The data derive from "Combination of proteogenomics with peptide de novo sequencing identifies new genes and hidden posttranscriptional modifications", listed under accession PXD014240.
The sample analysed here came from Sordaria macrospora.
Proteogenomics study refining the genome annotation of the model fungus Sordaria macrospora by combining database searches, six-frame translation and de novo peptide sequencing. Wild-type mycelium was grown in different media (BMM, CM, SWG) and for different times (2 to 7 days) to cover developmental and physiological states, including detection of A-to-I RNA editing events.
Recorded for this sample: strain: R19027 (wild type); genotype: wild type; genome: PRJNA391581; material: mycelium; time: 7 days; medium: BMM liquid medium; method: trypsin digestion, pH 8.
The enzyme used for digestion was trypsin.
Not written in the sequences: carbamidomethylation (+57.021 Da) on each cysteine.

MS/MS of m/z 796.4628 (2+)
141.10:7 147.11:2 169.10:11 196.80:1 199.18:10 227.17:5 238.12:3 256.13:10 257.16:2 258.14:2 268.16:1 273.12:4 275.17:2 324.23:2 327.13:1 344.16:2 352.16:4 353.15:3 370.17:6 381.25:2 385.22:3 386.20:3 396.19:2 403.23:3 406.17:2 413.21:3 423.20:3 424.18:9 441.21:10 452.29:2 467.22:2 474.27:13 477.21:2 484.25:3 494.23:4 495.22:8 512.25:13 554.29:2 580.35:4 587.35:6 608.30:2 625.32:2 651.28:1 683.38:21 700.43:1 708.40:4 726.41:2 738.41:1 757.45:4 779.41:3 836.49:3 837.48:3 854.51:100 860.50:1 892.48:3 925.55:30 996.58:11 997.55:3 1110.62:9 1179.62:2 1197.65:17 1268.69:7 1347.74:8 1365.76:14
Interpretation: ILPASNAAPGLIAQQK (99%)
Formula: C71H122N20O21
Share of listed intensity explained: 83%
Bonds covered: 14 of 15
Source protein: RPEL repeat protein (SMACR_07386, A0A8S8ZGV9)
Labelled peaks: 147.11 y1, 275.17 y2, 403.23 y3, 474.27 y4, 587.35 y5, 700.43 y6, 757.45 y7, 854.51 y8, 925.55 y9, 996.58 y10, 1110.62 y11, 1197.65 y12, 1268.69 y13, 1365.76 y14, 683.38 y14 2+, 227.17 b2, 324.23 b3, 738.41 b8, 892.48 b10, 257.16 y2-H2O, 258.14 y2-NH3, 385.22 y3-H2O, 386.20 y3-NH3, 837.48 y8-NH3, 1347.74 y14-H2O, 199.18 a2, 141.10 internal PA-CO, 169.10 internal PA, 238.12 internal PAS-H2O, 256.13 internal PAS, 268.16 internal PGL, 273.12 internal ASN, 344.16 internal ASNA, 370.17 internal PASN, 381.25 internal PGLI, 441.21 internal PASNA, 452.29 internal PGLIA, 512.25 internal PASNAA